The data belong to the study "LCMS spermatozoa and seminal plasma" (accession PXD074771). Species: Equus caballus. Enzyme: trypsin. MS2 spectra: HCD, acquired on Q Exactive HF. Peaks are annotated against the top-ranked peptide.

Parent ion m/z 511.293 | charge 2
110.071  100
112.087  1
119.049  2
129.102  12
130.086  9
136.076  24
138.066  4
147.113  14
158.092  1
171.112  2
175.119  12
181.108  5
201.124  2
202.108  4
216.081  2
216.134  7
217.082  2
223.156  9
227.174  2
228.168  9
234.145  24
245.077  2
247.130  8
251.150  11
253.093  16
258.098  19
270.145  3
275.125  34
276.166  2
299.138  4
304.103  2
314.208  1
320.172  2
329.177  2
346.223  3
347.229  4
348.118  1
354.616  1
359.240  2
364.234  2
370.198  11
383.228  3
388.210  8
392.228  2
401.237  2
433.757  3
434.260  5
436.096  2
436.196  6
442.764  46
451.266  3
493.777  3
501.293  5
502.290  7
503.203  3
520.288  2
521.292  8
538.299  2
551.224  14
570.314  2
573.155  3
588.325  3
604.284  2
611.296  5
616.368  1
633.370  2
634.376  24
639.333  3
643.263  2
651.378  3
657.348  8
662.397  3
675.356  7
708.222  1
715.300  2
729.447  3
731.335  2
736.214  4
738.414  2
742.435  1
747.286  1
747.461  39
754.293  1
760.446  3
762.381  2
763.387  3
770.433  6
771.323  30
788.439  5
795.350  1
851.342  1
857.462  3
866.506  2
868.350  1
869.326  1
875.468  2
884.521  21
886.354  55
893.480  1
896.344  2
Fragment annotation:
- imm. H, 110.071
- y1-H2O, 129.102
- y1-NH3, 130.086
- y1, 147.113
- LS internal, 201.124
- y2-H2O, 216.134
- IL internal, 227.174
- y2, 234.145
- a2, 247.130
- b4 2+, 251.150
- b2, 275.125
- ILS internal, 314.208
- b6-H2O 2+, 329.177
- y3, 347.229
- HIL internal, 364.234
- b3-H2O, 370.198
- b3, 388.210
- ILSS internal, 401.237
- y8-H2O 2+, 433.757
- y4, 434.260
- y8 2+, 442.764
- b4, 501.293
- precursor-H2O 2+, 502.290
- y5, 521.292
- b5-H2O, 570.314
- b5, 588.325
- y6-H2O, 616.368
- y6, 634.376
- b6-H2O, 657.348
- b6, 675.356
- y7-H2O, 729.447
- y7, 747.461
- a7, 760.446
- b7-H2O, 770.433
- b7, 788.439
- b8-H2O, 857.462
- y8-H2O, 866.506
- b8, 875.468
- y8, 884.521
Best hit: HHILSSLSK (near certain, 99%)
Mods: none
Theoretical neutral mass: 1020.5716 Da
Matched intensity: 59%
Species: Equus caballus
Order not shown by the fragments: none
Apparently also in the isolation window: HDC[Carbamidomethyl]C[Carbamidomethyl]YIR, 2+, precursor 512.21. Ions: y1 175.119, b2 253.093, y3 451.266, b4 573.155, y4 611.296, b5 736.214, y5 771.323, y6 886.354